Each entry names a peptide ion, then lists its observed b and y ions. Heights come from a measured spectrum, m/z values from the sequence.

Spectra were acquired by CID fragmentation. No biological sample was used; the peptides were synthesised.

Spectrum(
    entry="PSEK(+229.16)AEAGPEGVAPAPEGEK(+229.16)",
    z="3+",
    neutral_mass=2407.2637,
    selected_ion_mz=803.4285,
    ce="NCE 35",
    m_z=[376.276, 394.721, 430.240, 436.240, 478.766, 505.318, 514.285, 548.795, 562.340, 563.819, 613.317, 641.827, 671.393, 691.382, 705.377, 726.880, 733.888, 742.430, 769.407, 775.407, 788.435, 859.472, 871.472, 923.973, 942.509, 952.484, 956.525, 999.531, 1017.005, 1027.562, 1126.631, 1183.652, 1225.626, 1381.716, 1452.753],
    y=[40, 180, 20, 10, 160, 20, 110, 20, 120, 30, 90, 140, 50, 380, 60, 889, 60, 60, 40, 80, 390, 70, 120, 50, 110, 10, 999, 60, 20, 290, 40, 30, 20, 60, 120],
    assignment=["y1", "y5²⁺", "y6²⁺", "b6²⁺", "y7²⁺", "y2", "y8²⁺", "b9²⁺", "y3", "y9²⁺", "b10²⁺", "b11²⁺", "b4", "y4", "y12²⁺", "b13²⁺", "y13²⁺", "b5", "y14²⁺", "b14²⁺", "y5", "y6", "b6", "b17²⁺", "b7", "b18²⁺", "y7", "b8", "b19²⁺", "y8", "y9", "y10", "b10", "b12", "b13"]
)

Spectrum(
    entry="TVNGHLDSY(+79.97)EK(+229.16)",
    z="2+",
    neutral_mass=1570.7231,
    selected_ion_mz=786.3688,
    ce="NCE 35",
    m_z=[376.276, 505.318, 509.247, 534.213, 600.779, 622.331, 629.289, 686.311, 735.845, 737.358, 748.348, 824.390, 835.380, 950.407, 1063.491, 1196.462],
    y=[50, 40, 50, 10, 100, 90, 90, 230, 50, 999, 60, 20, 140, 190, 120, 20],
    assignment=["y1", "y2", "b5", "b9²⁺", "y7²⁺", "b6", "y8²⁺", "y9²⁺", "y10²⁺", "b7", "y3", "b8", "y4", "y5", "y6", "b10"]
)

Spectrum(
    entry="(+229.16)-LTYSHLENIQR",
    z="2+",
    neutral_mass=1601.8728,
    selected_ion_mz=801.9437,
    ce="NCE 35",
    m_z=[303.178, 343.254, 416.262, 444.302, 455.249, 472.774, 530.305, 537.295, 580.296, 594.317, 607.365, 630.820, 650.859, 659.347, 694.397, 714.888, 772.431, 831.456, 909.490, 944.540, 996.522, 1073.583, 1159.585, 1187.626, 1260.633, 1300.710, 1428.768],
    y=[30, 380, 330, 310, 40, 60, 889, 210, 130, 899, 370, 110, 440, 370, 579, 290, 460, 450, 490, 380, 769, 769, 589, 200, 999, 200, 290],
    assignment=["y2", "b1", "y3", "b2", "y7²⁺", "b6²⁺", "y4", "b7²⁺", "y9²⁺", "b8²⁺", "b3", "y10²⁺", "b9²⁺", "y5", "b4", "b10²⁺", "y6", "b5", "y7", "b6", "y8", "b7", "y9", "b8", "y10", "b9", "b10"]
)

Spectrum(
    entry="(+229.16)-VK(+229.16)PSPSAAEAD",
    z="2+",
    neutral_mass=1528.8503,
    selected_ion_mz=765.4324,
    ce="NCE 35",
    m_z=[329.239, 527.837, 563.231, 598.874, 660.284, 663.395, 686.497, 698.914, 747.316, 844.368, 870.581, 1054.666, 1125.703, 1196.740, 1201.626],
    y=[30, 100, 240, 340, 40, 999, 150, 749, 20, 60, 50, 10, 20, 20, 30],
    assignment=["b1", "b6²⁺", "y6", "b8²⁺", "y7", "b9²⁺", "b2", "b10²⁺", "y8", "y9", "b4", "b6", "b7", "b8", "y10"]
)

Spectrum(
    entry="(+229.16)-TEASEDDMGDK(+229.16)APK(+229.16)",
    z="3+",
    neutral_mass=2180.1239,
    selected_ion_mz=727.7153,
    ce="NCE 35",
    m_z=[331.218, 376.276, 451.315, 460.260, 473.328, 508.829, 531.298, 537.340, 544.366, 602.860, 618.330, 660.373, 717.887, 747.372, 782.408, 819.390, 825.924, 854.909, 861.443, 862.399, 901.624, 903.435, 925.964, 977.426, 1073.672, 1108.467, 1165.488, 1280.515],
    y=[30, 80, 829, 100, 300, 40, 50, 70, 60, 999, 30, 410, 90, 70, 30, 150, 40, 140, 140, 260, 30, 20, 80, 430, 10, 30, 10, 290],
    assignment=["b1", "y1", "y4²⁺", "b2", "y2", "y5²⁺", "b3", "y6²⁺", "y3", "y7²⁺", "b4", "y8²⁺", "y9²⁺", "b5", "y10²⁺", "b11²⁺", "y11²⁺", "b12²⁺", "y12²⁺", "b6", "y4", "b13²⁺", "y13²⁺", "b7", "y6", "b8", "b9", "b10"]
)

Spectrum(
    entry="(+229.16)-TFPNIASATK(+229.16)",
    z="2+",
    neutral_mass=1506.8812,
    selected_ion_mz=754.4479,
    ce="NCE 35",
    m_z=[331.218, 376.276, 477.323, 478.286, 515.808, 548.361, 575.339, 589.343, 635.393, 689.382, 706.430, 802.466, 819.514, 873.503, 933.557, 960.535, 1030.609, 1031.572, 1132.620, 1177.678],
    y=[260, 310, 290, 549, 30, 90, 20, 60, 280, 210, 490, 240, 80, 190, 60, 110, 999, 659, 290, 230],
    assignment=["b1", "y1", "y2", "b2", "y8²⁺", "y3", "b3", "y9²⁺", "y4", "b4", "y5", "b5", "y6", "b6", "y7", "b7", "y8", "b8", "b9", "y9"]
)

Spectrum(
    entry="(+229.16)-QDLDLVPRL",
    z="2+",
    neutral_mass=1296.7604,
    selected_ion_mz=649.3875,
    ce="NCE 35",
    m_z=[358.229, 385.256, 473.256, 484.324, 583.840, 586.340, 597.408, 701.367, 712.435, 814.451, 825.519, 913.519, 940.546],
    y=[50, 80, 310, 150, 120, 30, 969, 999, 60, 150, 280, 290, 70],
    assignment=["b1", "y3", "b2", "y4", "b8²⁺", "b3", "y5", "b4", "y6", "b5", "y7", "b6", "y8"]
)

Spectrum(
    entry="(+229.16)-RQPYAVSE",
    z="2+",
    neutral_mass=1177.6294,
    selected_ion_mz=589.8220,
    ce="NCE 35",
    m_z=[235.092, 334.161, 386.271, 387.727, 423.245, 472.779, 514.330, 516.295, 568.261, 611.383, 665.314, 774.446, 793.373, 845.483, 944.552, 1031.583],
    y=[210, 30, 100, 170, 749, 999, 130, 749, 360, 10, 110, 70, 10, 250, 270, 30],
    assignment=["y2", "y3", "b1", "b4²⁺", "b5²⁺", "b6²⁺", "b2", "b7²⁺", "y5", "b3", "y6", "b4", "y7", "b5", "b6", "b7"]
)

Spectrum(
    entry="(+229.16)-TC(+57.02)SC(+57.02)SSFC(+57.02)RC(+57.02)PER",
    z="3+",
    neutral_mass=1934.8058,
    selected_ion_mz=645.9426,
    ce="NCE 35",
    m_z=[304.162, 331.218, 359.177, 401.214, 439.192, 491.249, 512.726, 556.242, 561.245, 578.281, 599.758, 679.774, 688.291, 723.290, 738.311, 768.307, 803.305, 816.833, 825.343, 877.377, 881.354, 912.375, 1059.444, 1219.474],
    y=[20, 30, 10, 110, 20, 80, 20, 40, 160, 100, 60, 30, 170, 100, 80, 160, 140, 30, 90, 10, 999, 100, 40, 20],
    assignment=["y2", "b1", "y5²⁺", "y3", "y6²⁺", "b2", "y7²⁺", "y8²⁺", "y4", "b3", "y9²⁺", "y10²⁺", "b9²⁺", "y11²⁺", "b4", "b10²⁺", "y12²⁺", "b11²⁺", "b5", "y6", "b12²⁺", "b6", "b7", "b8"]
)

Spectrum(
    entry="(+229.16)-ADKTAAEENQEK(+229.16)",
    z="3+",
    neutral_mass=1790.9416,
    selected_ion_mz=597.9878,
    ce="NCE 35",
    m_z=[301.207, 317.192, 323.192, 358.711, 374.214, 376.276, 394.229, 416.234, 438.735, 458.750, 503.256, 505.318, 523.272, 538.775, 544.329, 574.293, 580.293, 624.817, 633.377, 644.323, 645.377, 688.865, 708.844, 716.414, 746.378, 747.420, 787.451, 876.462, 916.494, 1005.505, 1045.536, 1076.542, 1159.579],
    y=[20, 50, 20, 40, 100, 839, 70, 50, 60, 190, 80, 999, 380, 110, 170, 120, 330, 30, 360, 619, 210, 90, 450, 290, 40, 330, 230, 110, 180, 40, 130, 40, 30],
    assignment=["b1", "y3²⁺", "b4²⁺", "b5²⁺", "y4²⁺", "y1", "b6²⁺", "b2", "y5²⁺", "b7²⁺", "y6²⁺", "y2", "b8²⁺", "y7²⁺", "b3", "y8²⁺", "b9²⁺", "y9²⁺", "y3", "b10²⁺", "b4", "y10²⁺", "b11²⁺", "b5", "y11²⁺", "y4", "b6", "y5", "b7", "y6", "b8", "y7", "b9"]
)

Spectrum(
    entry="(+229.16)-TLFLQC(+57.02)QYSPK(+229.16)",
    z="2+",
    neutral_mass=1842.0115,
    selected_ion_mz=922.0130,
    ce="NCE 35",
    m_z=[331.218, 376.276, 426.245, 444.302, 473.328, 560.361, 570.289, 591.370, 704.454, 723.424, 756.908, 832.513, 851.482, 992.544, 1011.513, 1120.602, 1139.572, 1252.656, 1283.666, 1370.698, 1399.724, 1467.750, 1512.808],
    y=[160, 260, 50, 310, 999, 320, 10, 559, 420, 310, 10, 470, 140, 170, 519, 290, 380, 330, 390, 609, 250, 20, 130],
    assignment=["b1", "y1", "y5²⁺", "b2", "y2", "y3", "y7²⁺", "b3", "b4", "y4", "y10²⁺", "b5", "y5", "b6", "y6", "b7", "y7", "y8", "b8", "b9", "y9", "b10", "y10"]
)

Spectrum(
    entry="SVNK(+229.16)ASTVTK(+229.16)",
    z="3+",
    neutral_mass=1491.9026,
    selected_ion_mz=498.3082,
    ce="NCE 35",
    m_z=[329.708, 339.223, 365.226, 376.276, 382.739, 408.742, 418.258, 459.266, 477.323, 508.801, 559.324, 576.392, 596.887, 653.908, 658.409, 677.440, 729.446, 764.472, 816.478, 835.509],
    y=[68, 23, 182, 318, 45, 182, 23, 227, 999, 159, 204, 227, 23, 45, 23, 182, 68, 91, 23, 23],
    assignment=["b4²⁺", "y4²⁺", "b5²⁺", "y1", "y5²⁺", "b6²⁺", "y6²⁺", "b7²⁺", "y2", "b8²⁺", "b9²⁺", "y3", "y7²⁺", "y8²⁺", "b4", "y4", "b5", "y5", "b6", "y6"]
)

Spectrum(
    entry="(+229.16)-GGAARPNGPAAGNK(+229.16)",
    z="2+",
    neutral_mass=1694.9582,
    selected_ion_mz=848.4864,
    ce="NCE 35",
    m_z=[287.192, 344.213, 376.276, 415.250, 455.756, 486.287, 490.319, 504.283, 527.796, 539.801, 547.340, 575.320, 605.846, 618.377, 641.365, 642.388, 660.852, 676.883, 689.414, 705.394, 739.441, 786.467, 843.489, 853.484, 910.506, 957.531, 1054.584, 1078.595, 1149.633, 1206.654, 1210.685, 1281.723, 1320.697, 1352.760],
    y=[20, 60, 340, 150, 30, 200, 120, 40, 20, 30, 370, 130, 40, 420, 90, 619, 180, 40, 90, 130, 50, 420, 50, 90, 150, 50, 999, 140, 180, 120, 40, 70, 210, 30],
    assignment=["b1", "b2", "y1", "b3", "b8²⁺", "b4", "y2", "b9²⁺", "y9²⁺", "b10²⁺", "y3", "b11²⁺", "y10²⁺", "y4", "y11²⁺", "b5", "b13²⁺", "y12²⁺", "y5", "y13²⁺", "b6", "y6", "y7", "b7", "b8", "y8", "y9", "b10", "b11", "b12", "y10", "y11", "b13", "y12"]
)